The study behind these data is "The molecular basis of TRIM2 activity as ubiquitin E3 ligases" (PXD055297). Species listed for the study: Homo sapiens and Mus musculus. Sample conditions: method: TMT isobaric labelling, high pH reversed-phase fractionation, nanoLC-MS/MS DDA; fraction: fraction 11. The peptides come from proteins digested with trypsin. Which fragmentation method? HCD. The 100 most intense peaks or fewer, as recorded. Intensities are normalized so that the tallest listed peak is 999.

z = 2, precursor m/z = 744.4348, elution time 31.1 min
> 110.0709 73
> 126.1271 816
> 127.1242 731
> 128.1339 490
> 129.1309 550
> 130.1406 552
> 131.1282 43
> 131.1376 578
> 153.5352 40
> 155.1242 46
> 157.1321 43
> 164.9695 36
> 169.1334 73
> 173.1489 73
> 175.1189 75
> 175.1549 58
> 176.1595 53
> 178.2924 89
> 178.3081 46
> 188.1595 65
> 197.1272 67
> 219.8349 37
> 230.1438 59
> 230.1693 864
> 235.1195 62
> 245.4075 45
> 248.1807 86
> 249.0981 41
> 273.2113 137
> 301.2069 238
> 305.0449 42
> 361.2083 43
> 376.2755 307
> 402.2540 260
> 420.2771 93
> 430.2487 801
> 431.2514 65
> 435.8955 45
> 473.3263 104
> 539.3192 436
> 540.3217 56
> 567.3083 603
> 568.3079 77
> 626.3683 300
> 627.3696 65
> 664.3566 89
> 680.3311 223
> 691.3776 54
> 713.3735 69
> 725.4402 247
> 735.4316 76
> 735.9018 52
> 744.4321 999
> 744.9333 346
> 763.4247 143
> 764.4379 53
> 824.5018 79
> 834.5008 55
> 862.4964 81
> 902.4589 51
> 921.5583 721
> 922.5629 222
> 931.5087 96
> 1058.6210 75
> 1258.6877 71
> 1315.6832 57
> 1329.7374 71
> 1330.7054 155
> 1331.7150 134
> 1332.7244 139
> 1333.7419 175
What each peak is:
ion	m/z
y1 +K(+229.16)	376.28
y3 +SY	626.37
y4 +V	725.44
y5 +V	824.50
y6 +P	921.56
y7 +H	1058.62
b1 +(+229.16)-A	301.21
b2 +E	430.25
b3 +H	567.31
b4 +P	664.36
b5 +V	763.42
b6 +V	862.50
b7-H2O	931.51
a1	273.21
a2	402.25
a3	539.32
a6	834.50
prec-H2O^2	735.43
prec^2	744.43
PV-CO internal	169.13
PV internal	197.13
HP internal	235.12
immonium H	110.07
cleaved tag	230.17
reporter ion	126.13
reporter ion	127.12
reporter ion	128.13
reporter ion	129.13
reporter ion	130.14
reporter ion	131.14
b2 iso1	431.25
a3 iso1	540.32
b3 iso1	568.31
y3 iso1	627.37
prec^2 iso1	744.93
y6 iso1	922.56
Leading candidate: (+229.16)-AEHPVVSYK(+229.16) [very strong, 99%]
PTMs: a TMT 6/10/11-plex tag on the N-terminus and a TMT 6/10/11-plex tag on K9
Precursor mass error: +0.1 ppm
Intensity explained: 82%
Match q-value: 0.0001
Observed mass: 1486.855 Da